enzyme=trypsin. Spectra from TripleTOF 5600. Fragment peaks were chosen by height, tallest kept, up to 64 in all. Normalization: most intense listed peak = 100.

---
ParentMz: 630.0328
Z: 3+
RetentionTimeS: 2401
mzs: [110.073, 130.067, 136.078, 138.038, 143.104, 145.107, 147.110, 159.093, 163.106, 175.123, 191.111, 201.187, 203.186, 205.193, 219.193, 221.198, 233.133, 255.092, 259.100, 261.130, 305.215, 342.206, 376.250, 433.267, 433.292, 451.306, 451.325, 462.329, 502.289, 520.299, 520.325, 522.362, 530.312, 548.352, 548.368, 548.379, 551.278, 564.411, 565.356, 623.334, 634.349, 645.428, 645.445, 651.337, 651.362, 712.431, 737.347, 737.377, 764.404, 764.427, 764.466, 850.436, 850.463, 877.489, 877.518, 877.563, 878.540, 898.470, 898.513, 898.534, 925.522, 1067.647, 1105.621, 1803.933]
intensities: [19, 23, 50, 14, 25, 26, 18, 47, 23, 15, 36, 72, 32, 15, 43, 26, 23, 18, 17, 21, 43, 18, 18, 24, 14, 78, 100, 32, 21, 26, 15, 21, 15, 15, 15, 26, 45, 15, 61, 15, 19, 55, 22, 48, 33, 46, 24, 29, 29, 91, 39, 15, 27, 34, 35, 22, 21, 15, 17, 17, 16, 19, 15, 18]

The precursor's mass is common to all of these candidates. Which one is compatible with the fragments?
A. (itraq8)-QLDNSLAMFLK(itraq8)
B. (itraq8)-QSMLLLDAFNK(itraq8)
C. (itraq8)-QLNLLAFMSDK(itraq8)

It's B: (itraq8)-QSMLLLDAFNK(itraq8). Matched ions (b and y): 3 for A, 9 for B and 2 for C.

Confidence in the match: very high
Assignments: 433.267 [b1] | 451.325 [y1] | 502.289 [b2-H2O] | 520.299 [b2] | 565.356 [y2] | 651.337 [b3] | 712.431 [y3] | 764.427 [b4] | 877.518 [b5] | 1105.621 [b7]